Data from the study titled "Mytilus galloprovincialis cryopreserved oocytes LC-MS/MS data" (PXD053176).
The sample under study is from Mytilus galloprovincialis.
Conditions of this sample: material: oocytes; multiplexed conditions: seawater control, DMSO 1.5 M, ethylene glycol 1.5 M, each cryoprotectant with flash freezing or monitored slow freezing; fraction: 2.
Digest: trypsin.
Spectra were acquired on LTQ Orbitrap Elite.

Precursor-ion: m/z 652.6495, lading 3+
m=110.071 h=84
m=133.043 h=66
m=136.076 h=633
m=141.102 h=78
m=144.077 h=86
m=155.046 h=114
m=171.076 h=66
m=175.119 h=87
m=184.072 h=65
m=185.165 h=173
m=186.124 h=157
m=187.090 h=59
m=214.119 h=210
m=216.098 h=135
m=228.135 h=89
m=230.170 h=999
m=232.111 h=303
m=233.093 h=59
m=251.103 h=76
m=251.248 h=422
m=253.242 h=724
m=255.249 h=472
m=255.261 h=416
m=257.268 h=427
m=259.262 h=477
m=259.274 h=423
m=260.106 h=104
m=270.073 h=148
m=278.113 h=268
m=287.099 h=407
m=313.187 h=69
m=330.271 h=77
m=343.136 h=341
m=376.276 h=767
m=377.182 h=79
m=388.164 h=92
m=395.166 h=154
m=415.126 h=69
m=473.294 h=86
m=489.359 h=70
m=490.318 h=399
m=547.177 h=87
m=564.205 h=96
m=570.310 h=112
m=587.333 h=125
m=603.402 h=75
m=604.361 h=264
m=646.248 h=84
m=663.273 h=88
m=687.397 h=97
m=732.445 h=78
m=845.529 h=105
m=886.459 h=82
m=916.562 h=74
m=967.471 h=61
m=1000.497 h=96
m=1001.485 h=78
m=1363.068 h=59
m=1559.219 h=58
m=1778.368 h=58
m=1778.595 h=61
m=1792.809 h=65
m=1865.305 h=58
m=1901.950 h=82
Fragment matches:
376.276  y1
490.318  y2
604.361  y3
967.471  y6
287.099  b3
564.205  b5
663.273  b6
473.294  y2-NH3
587.333  y3-NH3
687.397  y4-CH4SO
155.046  b2-NH3
270.073  b3-NH3
547.177  b5-NH3
646.248  b6-NH3
144.077  a2
313.187  int NVV
377.182  int YNV
136.076  immonium Y
230.170  intact tag
Best candidate: NGDYNVVINTDM[Oxidation]NNK[TMT6plex]
Certainty: almost certain
Mods: oxidation on M12 and a TMT 6/10/11-plex tag on K15 | Monoisotopic mass: 1954.9257 Da | Cleavages seen: 7 of 14 | From protein: Vitellogenin domain-containing protein (MGAL_10B076141, A0A8B6HLJ4) | Protein positions: 1299-1313 | Residues whose order the peaks leave open: N1-D3, Y4-N5, V7-N9, T10-M12